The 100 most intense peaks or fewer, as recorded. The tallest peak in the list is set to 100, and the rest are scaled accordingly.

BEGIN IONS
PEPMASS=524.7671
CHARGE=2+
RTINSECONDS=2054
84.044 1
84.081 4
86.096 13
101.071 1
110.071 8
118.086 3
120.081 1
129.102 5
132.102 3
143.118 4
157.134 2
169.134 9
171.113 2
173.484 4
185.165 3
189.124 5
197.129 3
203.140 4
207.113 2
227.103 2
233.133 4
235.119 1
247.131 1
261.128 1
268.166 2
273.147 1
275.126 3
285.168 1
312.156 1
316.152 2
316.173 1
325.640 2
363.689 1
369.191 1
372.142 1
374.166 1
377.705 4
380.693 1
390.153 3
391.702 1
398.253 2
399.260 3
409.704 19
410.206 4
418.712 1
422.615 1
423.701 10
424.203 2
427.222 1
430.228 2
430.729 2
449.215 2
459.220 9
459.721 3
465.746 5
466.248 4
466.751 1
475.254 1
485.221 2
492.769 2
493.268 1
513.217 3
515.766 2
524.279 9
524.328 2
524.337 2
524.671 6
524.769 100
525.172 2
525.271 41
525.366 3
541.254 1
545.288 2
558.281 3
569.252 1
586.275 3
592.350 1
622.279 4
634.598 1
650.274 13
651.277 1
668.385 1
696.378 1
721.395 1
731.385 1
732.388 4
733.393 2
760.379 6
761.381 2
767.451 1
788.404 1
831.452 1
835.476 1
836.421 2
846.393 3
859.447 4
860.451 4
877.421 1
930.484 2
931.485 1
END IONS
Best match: M(ox)LDHHPVAI
P(correct): 99%
Modifications: oxidation on M1
Explained intensity: 58%
Bonds covered: 6 of 8
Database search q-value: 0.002
From protein: Fibrinogen silencer-binding protein (FSBP, O95073)
Taxon: Homo sapiens
Measured neutral mass: 1047.520 Da
Fragment ions: 86.10 imm L/I, 110.07 imm H, 132.10 y1, 197.13 b2-CH4SO, 203.14 y2, 233.13 a2, 261.13 b2, 268.17 int PVA, 312.16 b3-CH4SO, 325.64 b5++, 374.17 b6++, 390.15 int DHH, 399.26 y4, 423.70 b7++, 424.20 b7++ 13C, 449.22 b4-CH4SO, 459.22 b8++, 459.72 b8++ 13C, 485.22 a4, 492.77 precursor-CH4SO++, 493.27 precursor-CH4SO++ 13C, 513.22 b4, 515.77 precursor-H2O++, 524.77 precursor++, 525.27 precursor++ 13C, 586.28 b5-CH4SO, 622.28 a5, 650.27 b5, 651.28 b5 13C, 788.40 y7, 846.39 b7

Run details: The sample was taken from Homo sapiens. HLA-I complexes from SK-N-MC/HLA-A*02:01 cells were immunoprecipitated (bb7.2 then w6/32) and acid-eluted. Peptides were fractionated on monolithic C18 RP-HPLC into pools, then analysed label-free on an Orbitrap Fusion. Sample conditions: run type: fraction series; strain: SK-N-MC expressing HLA-A*02:01; material: cells; health: Ewing sarcoma; treatment: interferon gamma; dose: 100 IU/mL; time: 24 h; extract: HLA class I peptides (bb7.2 immunoprecipitation); fraction: 7. Sample preparation did not include digestion with a protease. Instrument and fragmentation method: Orbitrap Fusion, HCD.